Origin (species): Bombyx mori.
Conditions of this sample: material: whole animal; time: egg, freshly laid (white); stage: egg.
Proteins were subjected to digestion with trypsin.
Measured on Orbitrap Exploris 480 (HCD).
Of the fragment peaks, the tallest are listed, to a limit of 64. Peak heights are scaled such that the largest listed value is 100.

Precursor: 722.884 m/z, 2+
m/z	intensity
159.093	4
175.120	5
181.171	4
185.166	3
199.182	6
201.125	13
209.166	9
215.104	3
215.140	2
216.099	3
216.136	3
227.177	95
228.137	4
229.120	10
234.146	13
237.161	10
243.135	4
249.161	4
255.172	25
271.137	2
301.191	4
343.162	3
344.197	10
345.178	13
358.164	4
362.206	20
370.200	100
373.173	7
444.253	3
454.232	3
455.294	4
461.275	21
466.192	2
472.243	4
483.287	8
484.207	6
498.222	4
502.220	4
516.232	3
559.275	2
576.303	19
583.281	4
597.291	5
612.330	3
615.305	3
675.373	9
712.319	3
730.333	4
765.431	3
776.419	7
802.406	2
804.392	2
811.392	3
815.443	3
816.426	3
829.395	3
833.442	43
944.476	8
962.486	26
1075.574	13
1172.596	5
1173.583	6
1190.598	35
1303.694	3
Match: [+42.0106]-VIDLEGTVDVQSK [85%]
Theoretical neutral mass: 1443.7457 Da
Measured neutral mass: 1443.753 Da
Assignments: 234.146 y2; 362.206 y3; 461.275 y4; 576.303 y5; 675.373 y6; 776.419 y7; 833.442 y8; 962.486 y9; 1075.574 y10; 1190.598 y11; 1303.694 y12; 255.172 b2; 370.200 b3; 483.287 b4; 612.330 b5; 216.136 y2-H2O; 344.197 y3-H2O; 345.178 y3-NH3; 444.253 y4-NH3; 559.275 y5-NH3; 944.476 y9-H2O; 1172.596 y11-H2O; 237.161 b2-H2O; 227.177 a2; 201.125 internal TV; 215.104 internal VD; 215.140 internal LE-CO; 216.099 internal QS; 228.137 internal VQ; 229.120 internal ID; 243.135 internal LE; 343.162 internal DVQ; 358.164 internal DLE; 373.173 internal GTVD